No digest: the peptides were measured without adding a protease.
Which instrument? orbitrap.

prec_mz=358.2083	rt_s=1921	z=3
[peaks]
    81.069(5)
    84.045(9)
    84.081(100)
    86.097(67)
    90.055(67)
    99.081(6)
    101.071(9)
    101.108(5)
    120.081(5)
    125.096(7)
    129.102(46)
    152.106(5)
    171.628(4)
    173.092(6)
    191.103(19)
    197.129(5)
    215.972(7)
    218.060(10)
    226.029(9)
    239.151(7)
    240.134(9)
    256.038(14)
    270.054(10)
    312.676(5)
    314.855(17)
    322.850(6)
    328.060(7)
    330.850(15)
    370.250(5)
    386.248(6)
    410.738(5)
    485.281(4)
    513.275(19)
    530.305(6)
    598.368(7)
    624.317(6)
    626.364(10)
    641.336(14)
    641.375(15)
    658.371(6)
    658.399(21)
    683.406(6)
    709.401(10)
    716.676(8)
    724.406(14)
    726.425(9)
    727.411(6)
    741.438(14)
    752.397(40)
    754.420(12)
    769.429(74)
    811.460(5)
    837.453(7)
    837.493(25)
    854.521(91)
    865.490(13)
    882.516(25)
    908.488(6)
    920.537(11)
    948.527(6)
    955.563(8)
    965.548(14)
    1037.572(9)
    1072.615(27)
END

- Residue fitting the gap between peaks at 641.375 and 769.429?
  A difference of 128.054 is observed; it matches glutamine (Q), residue mass 128.059.

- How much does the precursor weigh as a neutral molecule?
  1071.603 Da = 3 × (m/z − 1.00728).

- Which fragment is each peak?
  imm Q-NH3 = 84.05 | imm K-NH3 = 84.08 | imm L/I = 86.10 | y1+ = 90.06 | imm Q = 101.07 | a1+ = 101.11 | b2-H2O++ = 120.08 | y2-H2O+ = 173.09 | y2+ = 191.10 | b2-H2O+ = 239.15 | b2-NH3+ = 240.13 | b5-NH3++ = 312.68 | b3+ = 370.25 | b4+ = 485.28 | b5+ = 641.38 | a6+ = 741.44 | b6-NH3+ = 752.40 | b6+ = 769.43 | a7+ = 854.52 | b7-NH3+ = 865.49 | b7+ = 882.52 | b8-H2O+ = 965.55 | precursor+ = 1072.62

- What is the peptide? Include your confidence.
  KQIDRQLTA
How sure: very high